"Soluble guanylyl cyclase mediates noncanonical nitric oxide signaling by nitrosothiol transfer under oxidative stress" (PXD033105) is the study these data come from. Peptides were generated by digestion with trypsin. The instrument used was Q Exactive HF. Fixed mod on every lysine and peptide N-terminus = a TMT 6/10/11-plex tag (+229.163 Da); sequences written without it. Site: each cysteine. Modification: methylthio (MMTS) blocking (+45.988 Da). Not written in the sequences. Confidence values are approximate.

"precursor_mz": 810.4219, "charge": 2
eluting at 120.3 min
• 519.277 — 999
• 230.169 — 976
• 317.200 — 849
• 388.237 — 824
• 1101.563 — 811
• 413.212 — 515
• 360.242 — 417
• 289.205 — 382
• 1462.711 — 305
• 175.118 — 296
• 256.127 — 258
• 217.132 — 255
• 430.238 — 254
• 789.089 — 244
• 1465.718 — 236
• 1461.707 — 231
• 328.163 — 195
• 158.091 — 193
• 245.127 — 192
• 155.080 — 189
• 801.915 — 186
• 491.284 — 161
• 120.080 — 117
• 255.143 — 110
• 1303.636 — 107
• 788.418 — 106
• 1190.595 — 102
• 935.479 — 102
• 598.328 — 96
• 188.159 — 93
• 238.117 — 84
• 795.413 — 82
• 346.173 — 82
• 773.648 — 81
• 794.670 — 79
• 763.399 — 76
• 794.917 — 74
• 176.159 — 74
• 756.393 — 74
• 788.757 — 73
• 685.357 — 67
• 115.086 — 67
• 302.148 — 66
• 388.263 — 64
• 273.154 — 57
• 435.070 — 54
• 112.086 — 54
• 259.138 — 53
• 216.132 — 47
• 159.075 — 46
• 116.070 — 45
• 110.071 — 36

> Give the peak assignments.
  112.086 imm R-NH3
  120.080 imm F
  155.080 int. PG
  158.091 y(1)-NH3
  159.075 int. AS
  175.118 y(1)
  217.132 int. PF-CO
  230.169 whole tag
  238.117 int. ASP-H2O
  245.127 int. PF
  256.127 int. ASP
  259.138 y(2)-NH3
  289.205 a(1)
  317.200 b(1)
  328.163 int. PFT-H2O
  346.173 int. PFT
  360.242 a(2)
  388.237 b(2)
  413.212 y(4)-NH3
  430.238 y(4)
  491.284 a(3)
  519.277 b(3)
  598.328 y(6)
  685.357 y(7)
  756.393 y(8)
  763.399 b(5)
  935.479 b(7)
  1101.563 y(11)
  1190.595 b(10)
  1303.636 y(13)

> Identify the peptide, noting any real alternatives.
SAMPFTASPAPGTR (very strong, 99%)

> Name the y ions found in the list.
y1, y4, y6, y7, y8, y11 and y13.